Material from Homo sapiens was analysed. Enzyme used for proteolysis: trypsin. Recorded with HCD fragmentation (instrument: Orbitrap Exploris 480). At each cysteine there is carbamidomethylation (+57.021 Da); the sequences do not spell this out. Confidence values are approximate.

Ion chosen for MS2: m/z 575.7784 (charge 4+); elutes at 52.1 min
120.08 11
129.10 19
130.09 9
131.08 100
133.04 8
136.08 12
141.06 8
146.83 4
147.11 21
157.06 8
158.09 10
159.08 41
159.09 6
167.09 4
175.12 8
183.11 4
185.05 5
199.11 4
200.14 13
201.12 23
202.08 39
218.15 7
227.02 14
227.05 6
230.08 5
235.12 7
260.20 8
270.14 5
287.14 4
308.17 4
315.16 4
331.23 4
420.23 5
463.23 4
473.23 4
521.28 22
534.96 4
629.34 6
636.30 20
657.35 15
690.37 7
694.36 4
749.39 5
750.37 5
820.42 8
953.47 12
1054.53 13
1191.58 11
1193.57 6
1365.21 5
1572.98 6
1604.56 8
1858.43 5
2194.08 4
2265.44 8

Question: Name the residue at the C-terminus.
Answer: K, lysine.

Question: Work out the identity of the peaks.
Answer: 147.11: y1 +K, 260.20: y2 +L, 420.23: y3 +C, 521.28: y4 +T, 636.30: y5 +D, 749.39: y6 +L, 953.47: y8 +GF, 1054.53: y9 +T, 1191.58: y10 +H, 159.08: b2 +SA, 473.23: b5 +SNI, 129.10: y1-H2O, 130.09: y1-NH3, 141.06: b2-H2O, 131.08: a2, 202.08: int SN, 315.16: int SNI, 120.08: imm(F), 133.04: imm(C(cam))

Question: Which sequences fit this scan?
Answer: SASNIDDVLGHHTGFLDTCLK - 0.99

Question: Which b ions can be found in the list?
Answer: b2 and b5.

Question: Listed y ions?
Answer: y1, y2, y3, y4, y5, y6, y8, y9 and y10.